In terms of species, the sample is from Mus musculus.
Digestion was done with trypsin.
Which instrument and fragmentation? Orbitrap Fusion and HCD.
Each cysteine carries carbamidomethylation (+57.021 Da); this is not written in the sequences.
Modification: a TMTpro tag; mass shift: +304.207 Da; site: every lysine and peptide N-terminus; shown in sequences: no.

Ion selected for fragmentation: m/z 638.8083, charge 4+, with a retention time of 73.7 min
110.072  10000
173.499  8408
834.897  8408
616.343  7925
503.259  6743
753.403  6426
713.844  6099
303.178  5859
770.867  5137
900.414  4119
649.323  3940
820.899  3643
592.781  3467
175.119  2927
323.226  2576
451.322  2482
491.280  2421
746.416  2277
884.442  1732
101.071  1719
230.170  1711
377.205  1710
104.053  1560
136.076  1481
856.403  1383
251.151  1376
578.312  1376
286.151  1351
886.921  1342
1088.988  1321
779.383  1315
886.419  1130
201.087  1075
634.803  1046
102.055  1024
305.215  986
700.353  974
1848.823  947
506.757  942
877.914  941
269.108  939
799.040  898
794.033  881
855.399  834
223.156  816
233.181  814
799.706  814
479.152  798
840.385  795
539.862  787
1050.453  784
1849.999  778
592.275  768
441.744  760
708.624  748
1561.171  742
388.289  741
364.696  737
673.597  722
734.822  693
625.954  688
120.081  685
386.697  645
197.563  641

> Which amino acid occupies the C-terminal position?
The residue is arginine (R).

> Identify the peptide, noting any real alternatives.
ADSYDRGDLENQMHIAEQR
Match probability: 99%

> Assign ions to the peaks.
y1 175.12
y2 303.18
y4 503.26
y5 616.34
y6 753.40
y6++ 377.21
y7 884.44
y18++ 1088.99
b2 491.28
b3 578.31
b5 856.40
b6++ 506.76
b8++ 592.78
b9++ 649.32
b10++ 713.84
b11++ 770.87
b12++ 834.90
b13++ 900.41
y2-NH3 286.15
internal AE 201.09
internal HI-CO 223.16
internal HI 251.15
internal MH 269.11
immonium Q 101.07
immonium E 102.06
immonium M 104.05
immonium H 110.07
immonium Y 136.08
tag ion 305.22

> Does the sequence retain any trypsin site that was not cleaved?
No cut occurred after R6, so the count is 1.

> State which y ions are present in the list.
y1, y2, y4, y5, y6, y7 and y18.

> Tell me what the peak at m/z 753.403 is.
The signal at m/z 753.403 is annotated y6: the last 6 residues (HIAEQR), charge 1+.

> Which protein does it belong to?
E3 ubiquitin-protein ligase ARIH2 (Arih2, Q9Z1K6), residues 463 to 481.